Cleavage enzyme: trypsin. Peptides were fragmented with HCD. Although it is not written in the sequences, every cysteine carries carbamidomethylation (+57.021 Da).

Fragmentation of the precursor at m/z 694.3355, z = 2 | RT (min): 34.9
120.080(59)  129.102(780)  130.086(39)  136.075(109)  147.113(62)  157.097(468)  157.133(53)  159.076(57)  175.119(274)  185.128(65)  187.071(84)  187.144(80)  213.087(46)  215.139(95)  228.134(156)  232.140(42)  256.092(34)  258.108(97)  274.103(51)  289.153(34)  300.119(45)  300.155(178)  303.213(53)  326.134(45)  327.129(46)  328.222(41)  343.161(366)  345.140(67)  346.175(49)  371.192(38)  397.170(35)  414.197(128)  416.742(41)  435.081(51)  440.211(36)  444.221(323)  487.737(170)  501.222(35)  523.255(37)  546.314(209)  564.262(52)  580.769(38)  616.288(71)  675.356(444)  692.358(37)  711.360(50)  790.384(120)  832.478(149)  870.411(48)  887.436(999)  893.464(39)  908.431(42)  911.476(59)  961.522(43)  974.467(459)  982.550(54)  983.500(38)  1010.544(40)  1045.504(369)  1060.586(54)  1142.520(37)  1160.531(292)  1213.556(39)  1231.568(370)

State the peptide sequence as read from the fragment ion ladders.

Precursor: m/z 694.3355; charge: 2+; neutral mass: 1386.656 Da.

y ions, from the C-terminus, starting at water plus a proton (19.018):
y1 175.119: +156.101 = R
y2 303.213: +128.094 = K
y4 546.314: +243.101 = a gap that may be D + Q, or E + N, or G + W (this step gives no order)
y5 675.356: +129.042 = E
y6 790.384: +115.028 = D
y7 887.436: +97.052 = P
y8 974.467: +87.031 = S
y9 1045.504: +71.037 = A
y10 1160.531: +115.027 = D
y11 1231.568: +71.037 = A
Step from the final y ion to the whole peptide (MH+): 156.10 = a gap that may be R, or G + V (this step gives no order)

b ions read from the N-terminal end; the starting point is a proton (1.007):
b 157.097: +156.090 = a gap that may be R, or G + V (this step gives no order)
b 228.134: +71.037 = A
b 343.161: +115.027 = D
b 414.197: +71.036 = A
b 1213.556: +799.359 = a gap that this step does not resolve
Beyond the last b ion, up to the whole peptide (MH+, less water): 156.10 = R

Partial sequence: (156.090 Da)ADASPDE(243.101 Da)KR.

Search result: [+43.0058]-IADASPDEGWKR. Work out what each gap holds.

156.090 Da is [+43.0058]-I, whose residues add up to 156.090.
243.101 Da is GW, whose residues add up to 243.101.
Calculated mass 1386.653 Da; observed 1386.656 Da.

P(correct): 99%
Annotation: 887.44 is y7, 129.10 is a1, 157.10 is b1, 974.47 is y8, 675.36 is y5, 1231.57 is y11, 1045.50 is y9, 343.16 is b3, 444.22 is y7 2+, 1160.53 is y10, 175.12 is y1, 546.31 is y4, 487.74 is y8 2+, 228.13 is b2, 414.20 is b4, 790.38 is y6, 258.11 is internal ADA, 187.07 is internal AD, 616.29 is y11 2+, 345.14 is internal ADAS, 159.08 is internal AS, 303.21 is y2, 274.10 is internal DAS, 870.41 is y7-NH3, 213.09 is internal PD, 300.12 is internal SPD, 1213.56 is b11, 580.77 is y10 2+, 523.26 is y9 2+, 1142.52 is y10-H2O, 256.09 is internal DAS-H2O